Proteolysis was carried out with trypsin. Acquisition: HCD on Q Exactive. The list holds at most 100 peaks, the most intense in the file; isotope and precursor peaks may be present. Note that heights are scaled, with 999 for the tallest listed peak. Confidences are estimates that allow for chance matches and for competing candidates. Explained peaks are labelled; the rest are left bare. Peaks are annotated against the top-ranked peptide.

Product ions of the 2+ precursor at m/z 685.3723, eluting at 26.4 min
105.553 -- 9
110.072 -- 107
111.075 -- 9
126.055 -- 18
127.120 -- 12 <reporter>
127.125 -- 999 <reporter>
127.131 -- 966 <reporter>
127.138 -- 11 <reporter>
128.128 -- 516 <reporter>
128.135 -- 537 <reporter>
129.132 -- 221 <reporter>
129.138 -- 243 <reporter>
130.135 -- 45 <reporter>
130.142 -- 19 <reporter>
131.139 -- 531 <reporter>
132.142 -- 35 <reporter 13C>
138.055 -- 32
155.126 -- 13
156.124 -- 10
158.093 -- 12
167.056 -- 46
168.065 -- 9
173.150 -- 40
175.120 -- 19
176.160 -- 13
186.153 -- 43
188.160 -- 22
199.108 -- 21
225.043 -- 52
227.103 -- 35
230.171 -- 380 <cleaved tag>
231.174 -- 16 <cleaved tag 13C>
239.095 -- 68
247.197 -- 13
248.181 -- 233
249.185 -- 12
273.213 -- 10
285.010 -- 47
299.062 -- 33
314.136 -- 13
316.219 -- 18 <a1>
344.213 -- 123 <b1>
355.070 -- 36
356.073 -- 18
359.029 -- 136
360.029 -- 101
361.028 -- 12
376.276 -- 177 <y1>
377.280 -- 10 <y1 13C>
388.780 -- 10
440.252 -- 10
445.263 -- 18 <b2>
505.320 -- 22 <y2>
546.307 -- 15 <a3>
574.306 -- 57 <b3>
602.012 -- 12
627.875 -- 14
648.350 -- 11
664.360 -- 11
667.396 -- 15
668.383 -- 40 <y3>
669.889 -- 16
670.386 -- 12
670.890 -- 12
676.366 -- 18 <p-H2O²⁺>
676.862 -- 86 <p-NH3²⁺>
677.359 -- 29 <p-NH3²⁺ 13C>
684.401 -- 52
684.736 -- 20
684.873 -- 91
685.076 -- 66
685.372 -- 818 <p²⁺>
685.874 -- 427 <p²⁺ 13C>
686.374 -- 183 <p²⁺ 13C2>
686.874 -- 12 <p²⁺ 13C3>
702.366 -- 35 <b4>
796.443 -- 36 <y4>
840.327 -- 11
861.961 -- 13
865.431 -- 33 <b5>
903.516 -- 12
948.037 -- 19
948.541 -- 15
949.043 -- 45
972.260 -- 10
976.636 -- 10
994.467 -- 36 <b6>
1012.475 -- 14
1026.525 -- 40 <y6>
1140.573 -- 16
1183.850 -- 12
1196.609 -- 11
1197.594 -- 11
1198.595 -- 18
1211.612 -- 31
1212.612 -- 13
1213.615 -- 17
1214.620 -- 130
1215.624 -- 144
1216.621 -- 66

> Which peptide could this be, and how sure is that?
(+229.16)-NTEQYEK(+229.16)
Conf.: 99%
Alternative assignments: none in contention

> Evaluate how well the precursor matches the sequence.
A theoretical m/z of 685.3718 puts the error at +0.7 ppm.

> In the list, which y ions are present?
y1, y2, y3, y4 and y6.

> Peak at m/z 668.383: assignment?
Identity of m/z 668.383: y3 - the last 3 residues (YEK), charge 1+.

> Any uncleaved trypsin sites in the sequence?
Zero missed sites.